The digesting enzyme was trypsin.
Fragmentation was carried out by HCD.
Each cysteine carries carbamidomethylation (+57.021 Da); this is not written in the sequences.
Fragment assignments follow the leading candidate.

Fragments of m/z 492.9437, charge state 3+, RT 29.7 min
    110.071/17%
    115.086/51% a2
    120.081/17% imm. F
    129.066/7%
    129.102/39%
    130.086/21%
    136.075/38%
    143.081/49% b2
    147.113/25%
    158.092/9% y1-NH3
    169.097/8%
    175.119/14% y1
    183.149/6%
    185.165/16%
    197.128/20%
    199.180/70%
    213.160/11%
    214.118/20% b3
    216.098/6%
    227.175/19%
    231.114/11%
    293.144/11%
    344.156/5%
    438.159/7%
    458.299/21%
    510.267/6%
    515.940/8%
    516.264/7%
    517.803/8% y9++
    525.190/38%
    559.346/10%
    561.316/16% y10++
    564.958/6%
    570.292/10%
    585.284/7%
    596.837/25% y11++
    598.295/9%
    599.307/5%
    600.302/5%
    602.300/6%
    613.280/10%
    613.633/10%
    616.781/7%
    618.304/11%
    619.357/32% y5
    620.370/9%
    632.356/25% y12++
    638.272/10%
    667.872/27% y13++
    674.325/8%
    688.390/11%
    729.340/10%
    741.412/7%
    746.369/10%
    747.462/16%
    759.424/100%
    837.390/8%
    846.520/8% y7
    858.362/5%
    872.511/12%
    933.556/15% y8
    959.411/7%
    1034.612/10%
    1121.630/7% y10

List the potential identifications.
AAAAASTSVKPIFSR (high)

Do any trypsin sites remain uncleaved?
No site was missed.

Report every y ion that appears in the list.
y1, y5, y7, y8, y9, y10, y11, y12 and y13.

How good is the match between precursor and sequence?
Computed m/z 492.9438, giving -0.2 ppm error.

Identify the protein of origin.
NADH dehydrogenase [ubiquinone] 1 alpha subcomplex subunit 6 (Ndufa6, Q9CQZ5, Mus musculus), residues 12 to 26.